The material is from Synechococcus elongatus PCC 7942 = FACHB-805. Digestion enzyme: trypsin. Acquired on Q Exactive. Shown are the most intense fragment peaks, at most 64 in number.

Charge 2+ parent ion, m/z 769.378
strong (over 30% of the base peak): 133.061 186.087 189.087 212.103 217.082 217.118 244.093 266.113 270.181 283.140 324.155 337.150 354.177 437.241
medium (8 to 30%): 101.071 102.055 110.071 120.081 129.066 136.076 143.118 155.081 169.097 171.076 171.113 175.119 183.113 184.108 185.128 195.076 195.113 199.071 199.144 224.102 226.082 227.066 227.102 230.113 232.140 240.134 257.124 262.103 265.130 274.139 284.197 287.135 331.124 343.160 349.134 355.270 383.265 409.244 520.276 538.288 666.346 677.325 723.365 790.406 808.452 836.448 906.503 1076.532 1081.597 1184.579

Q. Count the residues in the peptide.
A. 15 residues in total.

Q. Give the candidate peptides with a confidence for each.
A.
* NPAAPPEITQGLSEN (near certain)

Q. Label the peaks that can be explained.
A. 101.071 (Imm-Q); 102.055 (Imm-E); 133.061 (y1); 184.108 (a2); 195.076 (b2-NH3); 212.103 (b2); 240.134 (internal-PAA); 244.093 (y2-H2O); 262.103 (y2); 265.130 (b3-H2O); 266.113 (b3-NH3); 283.140 (b3); 287.135 (internal-TQG); 324.155 (internal-PPE); 331.124 (y3-H2O); 337.150 (b4-NH3); 349.134 (y3); 354.177 (b4); 437.241 (internal-PPEI); 538.288 (internal-PPEIT); 666.346 (internal-PPEITQ); 677.325 (b7); 790.406 (b8); 1076.532 (b11); 1184.579 (y11)

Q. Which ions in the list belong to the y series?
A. y1, y2, y3 and y11.

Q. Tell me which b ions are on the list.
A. b2, b3, b4, b7, b8 and b11.

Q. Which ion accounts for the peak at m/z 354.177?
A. m/z 354.177: b4, the first 4 residues (NPAA), charge 1+.